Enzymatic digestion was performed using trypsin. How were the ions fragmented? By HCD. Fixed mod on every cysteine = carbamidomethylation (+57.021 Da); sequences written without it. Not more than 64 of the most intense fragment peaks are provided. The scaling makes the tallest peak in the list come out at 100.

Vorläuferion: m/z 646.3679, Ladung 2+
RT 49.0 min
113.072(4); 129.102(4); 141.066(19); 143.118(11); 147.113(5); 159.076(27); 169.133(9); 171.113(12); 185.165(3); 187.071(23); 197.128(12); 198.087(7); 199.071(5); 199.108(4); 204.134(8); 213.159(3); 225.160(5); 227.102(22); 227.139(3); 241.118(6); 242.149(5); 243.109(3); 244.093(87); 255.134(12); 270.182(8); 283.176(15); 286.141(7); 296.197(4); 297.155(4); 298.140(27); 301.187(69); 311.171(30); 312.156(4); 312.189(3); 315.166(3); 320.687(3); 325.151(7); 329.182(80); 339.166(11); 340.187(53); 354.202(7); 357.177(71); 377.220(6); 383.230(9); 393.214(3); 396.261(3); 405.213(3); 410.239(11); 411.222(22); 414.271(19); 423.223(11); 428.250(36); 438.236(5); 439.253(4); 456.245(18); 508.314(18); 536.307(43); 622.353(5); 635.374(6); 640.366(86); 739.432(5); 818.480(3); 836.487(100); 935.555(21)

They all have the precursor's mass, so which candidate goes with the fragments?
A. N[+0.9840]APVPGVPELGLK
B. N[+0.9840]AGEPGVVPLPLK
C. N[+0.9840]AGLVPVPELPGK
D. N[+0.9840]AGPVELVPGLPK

(C)

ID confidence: firm
Matched peaks: 836.487 y8, 244.093 b3, 640.366 y6, 329.182 a4, 357.177 b4, 301.187 y3, 340.187 int PEL, 536.307 int PVPEL, 428.250 a5, 159.076 a2, 187.071 b2, 227.102 int PE, 935.555 y9, 414.271 y4, 456.245 b5, 283.176 y3-H2O, 197.128 int VP, 171.113 int GL, 339.166 b4-H2O, 143.118 int GL-CO, 423.223 int PVPE, 169.133 int VP-CO, 270.182 int GLV, 204.134 y2, 622.353 y6-H2O, 739.432 y7, 147.113 y1, 438.236 b5-H2O, 242.149 int AGL, 129.102 y1-H2O, 296.197 int VPV, 439.253 int VPEL, 199.108 int PE-CO, 396.261 y4-H2O, 185.165 int LV-CO, 818.480 y8-H2O, 320.687 y6++, 213.159 int LV